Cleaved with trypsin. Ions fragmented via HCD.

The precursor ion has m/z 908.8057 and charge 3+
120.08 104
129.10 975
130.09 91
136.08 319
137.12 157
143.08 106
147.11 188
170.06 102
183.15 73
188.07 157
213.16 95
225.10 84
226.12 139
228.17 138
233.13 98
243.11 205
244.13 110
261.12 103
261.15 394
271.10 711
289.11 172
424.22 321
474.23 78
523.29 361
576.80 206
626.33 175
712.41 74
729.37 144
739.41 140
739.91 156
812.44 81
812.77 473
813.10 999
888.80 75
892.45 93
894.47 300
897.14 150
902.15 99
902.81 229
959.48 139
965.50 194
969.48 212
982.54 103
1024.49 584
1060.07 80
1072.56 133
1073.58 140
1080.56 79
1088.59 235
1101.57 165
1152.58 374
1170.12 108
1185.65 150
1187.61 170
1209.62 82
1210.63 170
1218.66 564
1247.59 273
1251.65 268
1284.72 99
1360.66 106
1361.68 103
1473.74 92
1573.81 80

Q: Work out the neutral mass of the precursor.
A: Mass (neutral) 2723.395 Da, computed as (m/z − 1.00728) × 3.

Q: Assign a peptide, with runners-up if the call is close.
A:
1) [Carbamyl]-GSTPYGGVKLEDLIVKDGLTDVYNK: 99%

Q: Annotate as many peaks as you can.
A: 129.10 [y1-H2O], 130.09 [y1-NH3], 136.08 [immonium Y], 147.11 [y1], 170.06 [b2-H2O], 188.07 [b2], 213.16 [internal IV], 228.17 [internal VK], 244.13 [y2-NH3], 261.12 [a3], 261.15 [y2], 271.10 [b3-H2O], 289.11 [b3], 424.22 [y3], 474.23 [internal PYGGV], 523.29 [y4], 576.80 [y10 2+], 626.33 [y11 2+], 739.41 [y13 2+], 739.91 [y13 2+ 13C], 812.77 [y22 3+], 813.10 [y22 3+ 13C], 902.81 [p-H2O 3+], 1024.49 [y9], 1060.07 [y19 2+], 1088.59 [y20 2+], 1101.57 [b21 2+], 1152.58 [y10], 1170.12 [y21 2+], 1218.66 [y22 2+], 1247.59 [b12], 1251.65 [y11], 1360.66 [b13], 1473.74 [b14]